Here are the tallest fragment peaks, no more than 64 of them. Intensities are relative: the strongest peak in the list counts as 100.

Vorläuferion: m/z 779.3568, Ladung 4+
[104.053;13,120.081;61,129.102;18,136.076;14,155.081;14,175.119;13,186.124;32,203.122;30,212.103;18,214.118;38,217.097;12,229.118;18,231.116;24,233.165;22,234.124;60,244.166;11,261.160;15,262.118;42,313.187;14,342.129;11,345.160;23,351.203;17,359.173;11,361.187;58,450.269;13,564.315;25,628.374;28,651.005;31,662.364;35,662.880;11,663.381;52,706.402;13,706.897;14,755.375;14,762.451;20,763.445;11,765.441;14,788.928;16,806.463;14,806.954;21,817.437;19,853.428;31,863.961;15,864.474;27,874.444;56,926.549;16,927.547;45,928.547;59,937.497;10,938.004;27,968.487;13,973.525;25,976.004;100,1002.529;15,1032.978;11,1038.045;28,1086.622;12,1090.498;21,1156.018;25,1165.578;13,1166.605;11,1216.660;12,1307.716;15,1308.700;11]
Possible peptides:
1) NFVMVNVMDDDEPEDAKYKPDGGYIPR	0.90
Modifications: none; Elemental formula: C136H204N34O46S2; Monoisotopic mass: 3113.4110 Da; Precursor error: -4.2 ppm; Matched intensity: 34%; Bond coverage: 11 of 26; Measured neutral mass: 3113.398 Da; Stretches of unproven order: N1-F2, M4-V7, D10-E12, P13-K17, P20-D21, G22-P26
Annotation: 120.081: F immonium, 234.124: a2, 361.187: b3, 874.444: y8, 262.118: b2, 662.364: y6, 853.428: y15^2, 1156.018: y20^2, 345.160: int MVN, 1090.498: y19^2, 1002.529: y9, 136.076: Y immonium, 313.187: int VNV, 104.053: M immonium, 175.119: y1, 1165.578: y10, 1032.978: y18^2, 342.129: int DEP

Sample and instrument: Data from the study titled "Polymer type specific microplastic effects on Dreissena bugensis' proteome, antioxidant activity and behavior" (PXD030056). Organism of origin: Dreissena rostriformis bugensis. Experimental condition: material: digestive gland. Protein cleavage by trypsin. The data come from Q Exactive HF-X.